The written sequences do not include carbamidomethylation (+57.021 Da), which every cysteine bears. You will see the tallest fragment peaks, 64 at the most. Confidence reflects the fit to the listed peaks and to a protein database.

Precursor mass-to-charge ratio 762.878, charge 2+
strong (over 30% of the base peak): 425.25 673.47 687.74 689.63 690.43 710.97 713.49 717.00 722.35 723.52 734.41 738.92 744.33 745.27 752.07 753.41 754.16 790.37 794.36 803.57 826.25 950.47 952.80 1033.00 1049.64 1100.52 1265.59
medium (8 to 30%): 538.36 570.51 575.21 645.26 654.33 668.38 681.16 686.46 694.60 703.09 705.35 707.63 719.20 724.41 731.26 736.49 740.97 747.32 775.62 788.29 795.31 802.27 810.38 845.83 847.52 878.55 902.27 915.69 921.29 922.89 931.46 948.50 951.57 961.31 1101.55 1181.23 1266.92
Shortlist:
1. VCSEVGVANAIYSR, probability 99%
Modifications: only the fixed ones | Intensity explained: 23% | Bonds covered: 8 of 13 | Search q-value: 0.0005 | Protein match: FAS1 domain-containing protein (KP509_21G040700, A0A8T2SB92) | Protein positions: 40-53 | Protein's organism: Ceratopteris richardii | Residues the ladder does not order: S3-E4, G6-V7, N9-A10, Y12-R14
What each peak is: y3 = 425.25 | y4 = 538.36 | y7 = 794.36 | y9 = 950.47 | y10 = 1049.64 | y12 = 1265.59 | y13++ = 713.49 | b5 = 575.21 | b7 = 731.26 | b8 = 802.27 | b11 = 1100.52 | y6-H2O = 705.35 | y7 iso1 = 795.31 | y9 iso1 = 951.57 | b11 iso1 = 1101.55

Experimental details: Taxon: Ceratopteris richardii. The sample: run type: fraction series; material: frond extract; extract: native extract, size exclusion chromatography. Protein cleavage by trypsin. Instrument: Orbitrap Fusion. Low-resolution MS/MS; allow 0.5 m/z on fragment masses.